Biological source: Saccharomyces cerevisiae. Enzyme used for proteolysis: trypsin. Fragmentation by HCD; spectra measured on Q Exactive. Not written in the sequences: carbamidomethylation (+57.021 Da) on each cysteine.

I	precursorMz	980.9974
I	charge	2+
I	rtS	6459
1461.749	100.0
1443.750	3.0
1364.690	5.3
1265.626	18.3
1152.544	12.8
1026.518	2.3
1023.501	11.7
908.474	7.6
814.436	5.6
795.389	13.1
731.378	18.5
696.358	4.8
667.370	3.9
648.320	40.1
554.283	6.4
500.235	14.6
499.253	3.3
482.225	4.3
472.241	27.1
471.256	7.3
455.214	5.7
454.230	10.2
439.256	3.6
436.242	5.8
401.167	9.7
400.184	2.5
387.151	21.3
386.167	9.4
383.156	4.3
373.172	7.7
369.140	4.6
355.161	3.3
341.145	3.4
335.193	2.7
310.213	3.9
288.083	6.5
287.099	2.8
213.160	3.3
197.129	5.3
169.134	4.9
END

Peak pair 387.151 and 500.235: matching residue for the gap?
The gap equals 113.084 and corresponds to leucine or isoleucine (L/I), which has a residue mass of 113.084.

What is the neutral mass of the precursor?
By the relation M = (m/z − 1.00728) × 2, M is 1959.980 Da.

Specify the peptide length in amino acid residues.
Its length is 18 residues.

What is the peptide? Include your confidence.
- VGN(deam)DIPVLEDLFPDTSTK (confidence 95%)

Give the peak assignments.
y3 (335.19), y4 (436.24), y6 (648.32), y7 (795.39), y8 (908.47), y9 (1023.50), y10 (1152.54), y11 (1265.63), y12 (1364.69), y13 (1461.75), y13^2 (731.38), b4 (387.15), b5 (500.24), b7 (696.36), y13-H2O (1443.75), b4-H2O (369.14), b5-H2O (482.23), a5 (472.24), int PV-CO (169.13), int PV (197.13), int VL (213.16), int GN(deam)D (288.08), int IPV (310.21), int GN(deam)DI (401.17), int PVLE (439.26), int PVLED (554.28), int PVLEDL (667.37)

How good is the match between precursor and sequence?
Using the theoretical m/z of 980.9911, one obtains an error of +6.4 ppm.

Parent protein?
5'-3' exoribonuclease 1 (XRN1, P22147), residues 1068 to 1085.

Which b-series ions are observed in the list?
b4, b5 and b7.

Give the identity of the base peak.
m/z 1461.749 is identified as y13, representing the last 13 residues (PVLEDLFPDTSTK), charge 1+.